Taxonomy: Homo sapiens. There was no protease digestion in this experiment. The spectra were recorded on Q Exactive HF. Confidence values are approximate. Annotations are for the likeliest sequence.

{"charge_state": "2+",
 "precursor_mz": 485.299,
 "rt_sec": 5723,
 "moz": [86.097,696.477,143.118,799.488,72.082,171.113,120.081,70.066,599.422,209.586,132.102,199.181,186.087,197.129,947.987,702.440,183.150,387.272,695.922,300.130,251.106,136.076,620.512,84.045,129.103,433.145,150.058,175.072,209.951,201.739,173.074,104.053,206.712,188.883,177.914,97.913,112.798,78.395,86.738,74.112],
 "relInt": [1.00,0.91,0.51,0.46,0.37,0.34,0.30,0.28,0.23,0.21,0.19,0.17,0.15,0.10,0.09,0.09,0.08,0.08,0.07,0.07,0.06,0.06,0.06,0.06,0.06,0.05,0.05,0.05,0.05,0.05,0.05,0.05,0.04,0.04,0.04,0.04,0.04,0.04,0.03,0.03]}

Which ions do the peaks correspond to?
132.102 is y1 +L, 387.272 is y3 +VR, 599.422 is y5 +LV, 696.477 is y6 +P, 799.488 is y7 +C, 171.113 is b2 +AV, 143.118 is a2, 70.066 is imm(P), 72.082 is imm(V), 86.097 is imm(L/I)

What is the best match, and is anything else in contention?
1. AVCPLVVRL, probability 0.99